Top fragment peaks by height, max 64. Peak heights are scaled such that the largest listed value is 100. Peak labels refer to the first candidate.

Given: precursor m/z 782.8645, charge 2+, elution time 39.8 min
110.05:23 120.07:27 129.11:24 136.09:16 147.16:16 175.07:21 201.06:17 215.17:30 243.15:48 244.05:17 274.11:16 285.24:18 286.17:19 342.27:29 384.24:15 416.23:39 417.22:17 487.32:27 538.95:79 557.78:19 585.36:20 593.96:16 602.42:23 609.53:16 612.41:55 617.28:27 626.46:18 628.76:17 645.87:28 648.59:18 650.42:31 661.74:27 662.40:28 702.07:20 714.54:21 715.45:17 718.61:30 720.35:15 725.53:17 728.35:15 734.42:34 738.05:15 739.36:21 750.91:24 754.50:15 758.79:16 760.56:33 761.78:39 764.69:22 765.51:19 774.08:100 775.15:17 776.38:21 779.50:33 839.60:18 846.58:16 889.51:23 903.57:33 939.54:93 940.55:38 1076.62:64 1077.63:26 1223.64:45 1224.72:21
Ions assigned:
* 175.07 = y1
* 416.23 = y4
* 487.32 = y5
* 650.42 = y6
* 779.50 = y7
* 939.54 = y8
* 1076.62 = y9
* 538.95 = y9^2
* 1223.64 = y10
* 612.41 = y10^2
* 718.61 = y12^2
* 243.15 = b2
* 342.27 = b3
* 626.46 = b5
* 215.17 = a2 or y2-17
* 774.08 = parent-18^2
* 110.05 = imm H
* 120.07 = imm F
* 136.09 = imm Y
* 940.55 = y8 13C
* 1077.63 = y9 13C
* 1224.72 = y10 13C
Likeliest peptide: EIVFHC[Carbamidomethyl]EYAPSGR
Probability: 0.99
Mods: carbamidomethylation on C6
Formula: C69H101N19O21S
Monoisotopic mass: 1563.7140 Da
Error: +0.3 ppm
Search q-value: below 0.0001
Measured neutral mass: 1563.714 Da
Order not shown by the fragments: P10-G12

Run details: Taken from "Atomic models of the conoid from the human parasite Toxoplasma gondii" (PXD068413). The sample was taken from Toxoplasma gondii. Proteolytic enzyme: trypsin. Acquisition was done on Orbitrap Eclipse. Fragments were measured at unit resolution, so match them within 0.5 m/z.